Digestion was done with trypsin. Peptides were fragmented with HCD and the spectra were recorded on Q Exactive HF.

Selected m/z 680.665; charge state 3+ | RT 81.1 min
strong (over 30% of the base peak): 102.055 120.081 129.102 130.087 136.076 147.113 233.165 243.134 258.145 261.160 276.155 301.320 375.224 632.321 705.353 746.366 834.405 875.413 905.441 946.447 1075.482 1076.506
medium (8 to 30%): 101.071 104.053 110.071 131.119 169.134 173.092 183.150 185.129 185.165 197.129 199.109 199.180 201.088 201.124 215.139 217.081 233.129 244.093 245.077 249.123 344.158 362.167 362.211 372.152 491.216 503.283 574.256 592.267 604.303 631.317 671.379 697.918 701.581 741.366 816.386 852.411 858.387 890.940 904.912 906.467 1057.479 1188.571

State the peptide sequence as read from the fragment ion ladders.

For the precursor at m/z 680.665 in charge state 3+, the neutral mass is 2038.973 Da.

Reading the y ions from the C-terminus, with water plus a proton (19.018) as the start:
y1 147.113: +128.095 = K
y2 276.155: +129.042 = E
y3 375.224: +99.069 = V
y4 503.283: +128.059 = Q
y5 632.321: +129.038 = E
y6 746.366: +114.045 = N
y7 875.413: +129.047 = E
y8 946.447: +71.034 = A
y9 1075.482: +129.035 = E
y10 1188.571: +113.089 = L/I
From the last y ion to the intact peptide (MH+): 851.41 = an unassigned stretch

The b ions, taken from the N-terminus, build up from a proton (1.007):
b2 261.160: +260.153 = a mass that would fit F + L/I
b3 362.211: +101.051 = T
b? 852.411: +490.200 = an unassigned stretch

Putting the steps together: {260.153}T{490.200}LEAENEQVEK. This is not a full sequence. Read L as L or I.

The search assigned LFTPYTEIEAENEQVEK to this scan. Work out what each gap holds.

260.153 = LF (calculated 260.152)
490.200 = PYTE (calculated 490.206)
Calculated mass 2038.974 Da; observed 2038.973 Da.

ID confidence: 0.99
Labelled peaks:
101.071  imm. Q
102.055  imm. E
120.081  imm. F
129.102  y1-H2O
130.087  y1-NH3
136.076  imm. Y
147.113  y1
173.092  int(EA-CO)
199.109  int(TP)
201.088  int(EA)
215.139  int(EI-CO)
233.165  a2
243.134  int(EI)
244.093  int(EN)
249.123  int(FT)
258.145  y2-H2O
261.160  b2
276.155  y2
362.211  b3
372.152  int(NEQ)
375.224  y3
491.216  int(PYTE)
503.283  y4
604.303  b5-H2O
632.321  y5
705.353  b6-H2O
746.366  y6
834.405  b7-H2O
852.411  b7
858.387  y7-NH3
875.413  y7
946.447  y8
1057.479  y9-H2O
1075.482  y9
1188.571  y10